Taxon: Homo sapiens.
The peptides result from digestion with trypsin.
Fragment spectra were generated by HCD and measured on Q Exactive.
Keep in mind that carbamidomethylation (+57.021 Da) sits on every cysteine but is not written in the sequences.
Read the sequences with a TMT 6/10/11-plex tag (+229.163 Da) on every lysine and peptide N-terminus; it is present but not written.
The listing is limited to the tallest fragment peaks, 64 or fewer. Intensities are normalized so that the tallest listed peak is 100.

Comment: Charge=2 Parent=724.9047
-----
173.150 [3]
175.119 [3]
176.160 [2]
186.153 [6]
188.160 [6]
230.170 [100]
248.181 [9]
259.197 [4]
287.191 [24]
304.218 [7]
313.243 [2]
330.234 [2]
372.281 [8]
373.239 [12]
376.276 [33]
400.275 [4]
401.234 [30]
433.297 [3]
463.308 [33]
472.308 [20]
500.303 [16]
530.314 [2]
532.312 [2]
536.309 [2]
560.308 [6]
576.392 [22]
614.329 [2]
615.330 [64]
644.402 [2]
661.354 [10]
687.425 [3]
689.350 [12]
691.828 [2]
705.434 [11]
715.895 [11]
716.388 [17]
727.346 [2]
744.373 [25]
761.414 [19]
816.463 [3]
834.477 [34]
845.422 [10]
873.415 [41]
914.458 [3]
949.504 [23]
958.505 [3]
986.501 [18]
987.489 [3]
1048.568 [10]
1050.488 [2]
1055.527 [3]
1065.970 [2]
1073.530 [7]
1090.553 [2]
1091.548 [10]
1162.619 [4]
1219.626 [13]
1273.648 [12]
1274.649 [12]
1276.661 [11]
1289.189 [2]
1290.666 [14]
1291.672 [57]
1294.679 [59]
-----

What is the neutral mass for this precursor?
1447.795 Da, found by subtracting 1.00728 from the m/z and multiplying the difference by 2.

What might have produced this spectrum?
GNVDEELSK
Est. probability: 0.99
Alternative assignments: nothing close

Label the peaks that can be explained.
376.276 -> y1+, 463.308 -> y2+, 576.392 -> y3+, 705.434 -> y4+, 834.477 -> y5+, 949.504 -> y6+, 1048.568 -> y7+, 1162.619 -> y8+, 287.191 -> b1+, 401.234 -> b2+, 500.303 -> b3+, 615.330 -> b4+, 744.373 -> b5+, 873.415 -> b6+, 986.501 -> b7+, 1073.530 -> b8+, 687.425 -> y4-H2O+, 816.463 -> y5-H2O+, 727.346 -> b5-NH3+, 1055.527 -> b8-H2O+, 259.197 -> a1+, 373.239 -> a2+, 472.308 -> a3+, 845.422 -> a6+, 958.505 -> a7+, 715.895 -> prec-H2O++, 716.388 -> prec-NH3++, 230.170 -> intact tag

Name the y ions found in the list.
y1, y2, y3, y4, y5, y6, y7 and y8.

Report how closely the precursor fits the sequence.
That is an error of +1.7 ppm, since the calculated m/z is 724.9035.

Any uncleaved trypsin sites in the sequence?
No site was missed.

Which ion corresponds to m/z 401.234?
m/z 401.234 = b2+; the first 2 residues (GN), charge 1+.